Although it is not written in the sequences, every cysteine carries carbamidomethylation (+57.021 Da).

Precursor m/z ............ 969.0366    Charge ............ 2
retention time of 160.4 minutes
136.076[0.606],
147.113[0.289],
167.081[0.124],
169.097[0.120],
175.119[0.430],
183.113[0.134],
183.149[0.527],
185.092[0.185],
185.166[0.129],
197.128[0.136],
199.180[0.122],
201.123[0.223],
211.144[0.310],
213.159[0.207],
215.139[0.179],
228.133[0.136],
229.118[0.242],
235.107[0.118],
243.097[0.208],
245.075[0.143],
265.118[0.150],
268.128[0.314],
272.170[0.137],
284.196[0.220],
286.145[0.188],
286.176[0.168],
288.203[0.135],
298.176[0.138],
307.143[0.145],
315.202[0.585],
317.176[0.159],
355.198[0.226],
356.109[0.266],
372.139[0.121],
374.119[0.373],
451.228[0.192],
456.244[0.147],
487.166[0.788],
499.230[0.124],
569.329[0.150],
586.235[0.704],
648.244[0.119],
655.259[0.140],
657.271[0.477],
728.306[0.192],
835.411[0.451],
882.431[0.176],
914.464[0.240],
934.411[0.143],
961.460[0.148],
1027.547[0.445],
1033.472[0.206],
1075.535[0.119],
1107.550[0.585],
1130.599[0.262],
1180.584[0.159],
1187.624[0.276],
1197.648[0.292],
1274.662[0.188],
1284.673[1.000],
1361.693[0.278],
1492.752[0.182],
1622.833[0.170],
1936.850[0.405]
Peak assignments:
147.113	y(1) +K
315.202	y(3) +PA
914.464	y(9)
1027.547	y(10) +I
1197.648	y(12) +GI
229.118	b(2) +ID
298.176	y(3)-17
1492.752	b(15)-17
201.123	a(2)
First choice: IDIPSTLGIIGNEEGLPAK - highly likely
PTMs: none
Calculated mass: 1936.0517 Da
Intensity explained: 16%
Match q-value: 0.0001
Source protein: Actin-like protein 6, acl6 (G4LXV8)
Residues: 29-47
Order not shown by the fragments: I1-D2, I3-L7, G8-I9, G11-L16, P17-A18
Probably mixed in: LVAYMSSGPVVPMVFEGR [z=2] - y(1) 175.119, b(2) 213.159, b(3) 284.196, y(7) 835.411, y(10) 1130.599, y(11) 1187.624, y(12) 1274.662, y(13) 1361.693

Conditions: Sample from Schistosoma mansoni. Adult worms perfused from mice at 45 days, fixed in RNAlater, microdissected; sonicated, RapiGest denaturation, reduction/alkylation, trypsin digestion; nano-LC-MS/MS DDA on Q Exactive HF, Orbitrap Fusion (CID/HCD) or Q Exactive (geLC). Sample details: material: male head; time: adult, 45 days after mouse infection; sex: male. Digestion: trypsin.